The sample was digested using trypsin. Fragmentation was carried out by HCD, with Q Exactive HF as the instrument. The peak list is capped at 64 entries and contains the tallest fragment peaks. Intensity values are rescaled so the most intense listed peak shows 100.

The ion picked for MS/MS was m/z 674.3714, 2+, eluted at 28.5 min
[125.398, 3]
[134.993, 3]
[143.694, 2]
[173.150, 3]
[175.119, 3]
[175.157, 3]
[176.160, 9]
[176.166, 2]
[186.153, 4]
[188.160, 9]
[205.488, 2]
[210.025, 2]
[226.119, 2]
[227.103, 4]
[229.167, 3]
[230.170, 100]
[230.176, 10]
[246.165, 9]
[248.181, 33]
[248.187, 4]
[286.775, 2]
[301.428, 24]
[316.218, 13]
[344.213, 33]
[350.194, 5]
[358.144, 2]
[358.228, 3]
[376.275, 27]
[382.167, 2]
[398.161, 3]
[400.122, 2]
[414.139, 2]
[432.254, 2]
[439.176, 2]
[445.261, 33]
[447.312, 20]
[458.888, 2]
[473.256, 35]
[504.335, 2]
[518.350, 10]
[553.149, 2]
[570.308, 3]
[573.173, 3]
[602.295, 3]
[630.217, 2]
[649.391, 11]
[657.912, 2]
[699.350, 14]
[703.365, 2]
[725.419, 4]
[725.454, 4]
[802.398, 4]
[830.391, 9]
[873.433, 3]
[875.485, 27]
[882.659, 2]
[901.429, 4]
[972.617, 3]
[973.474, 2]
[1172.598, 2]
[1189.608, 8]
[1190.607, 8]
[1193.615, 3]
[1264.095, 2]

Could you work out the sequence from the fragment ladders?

The precursor at m/z 674.3714 with charge 2+ has a neutral mass of 1346.728 Da.

For the y series, read from the C-terminus and start from water plus a proton (19.018):
y1 376.275: +357.257 = K(+229.16)
y2 447.312: +71.037 = A
y3 518.350: +71.038 = A
y4 649.391: +131.041 = M
y6 875.485: +226.094 = perhaps E + P (order unknown)
Remainder from the last y ion to MH+: 472.25 = perhaps D + Q, or E + N, or G + W, after taking off the terminal +229.16 (order unknown)

Starting from a proton (1.007), the b series reads from the N-terminus:
b1 344.213: +343.206 = N with the terminal +229.16
b2 473.256: +129.043 = E
b3 570.308: +97.052 = P
b4 699.350: +129.042 = E
b5 830.391: +131.041 = M
b6 901.429: +71.038 = A
Subtract the last b ion from the whole peptide (MH+, less water): 428.30 = perhaps A + K(+229.16) (order unknown)

Matched peptide: (tmt)-NEPEMAAK(tmt). Calculated mass: 1346.727 Da.

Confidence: confident
Marked peaks:
* 227.10 = int EP
* 230.17 = whole tag
* 316.22 = a1
* 344.21 = b1
* 358.14 = int PEM
* 376.28 = y1
* 445.26 = a2
* 447.31 = y2
* 473.26 = b2
* 518.35 = y3
* 570.31 = b3
* 649.39 = y4
* 699.35 = b4
* 802.40 = a5
* 830.39 = b5
* 873.43 = a6
* 875.49 = y6
* 901.43 = b6